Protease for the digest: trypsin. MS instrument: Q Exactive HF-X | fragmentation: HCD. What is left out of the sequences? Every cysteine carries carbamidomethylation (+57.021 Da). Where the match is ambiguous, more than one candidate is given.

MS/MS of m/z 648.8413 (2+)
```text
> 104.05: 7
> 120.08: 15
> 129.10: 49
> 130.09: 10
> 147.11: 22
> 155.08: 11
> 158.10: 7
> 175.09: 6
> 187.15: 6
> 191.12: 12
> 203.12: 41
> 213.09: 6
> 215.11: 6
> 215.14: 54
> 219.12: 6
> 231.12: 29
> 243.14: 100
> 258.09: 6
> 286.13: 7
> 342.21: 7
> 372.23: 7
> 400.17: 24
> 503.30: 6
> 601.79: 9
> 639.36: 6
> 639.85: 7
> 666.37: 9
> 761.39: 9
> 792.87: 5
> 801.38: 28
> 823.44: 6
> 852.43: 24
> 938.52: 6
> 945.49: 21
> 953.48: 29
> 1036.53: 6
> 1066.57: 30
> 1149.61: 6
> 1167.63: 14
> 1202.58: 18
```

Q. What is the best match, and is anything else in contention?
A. MVLTGEYVQTR [0.99]

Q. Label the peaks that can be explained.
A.
m/z 203.12: a2
m/z 1066.57: y9
m/z 231.12: b2
m/z 953.48: y8
m/z 852.43: y7
m/z 666.37: y5
m/z 104.05: immonium M
m/z 503.30: y4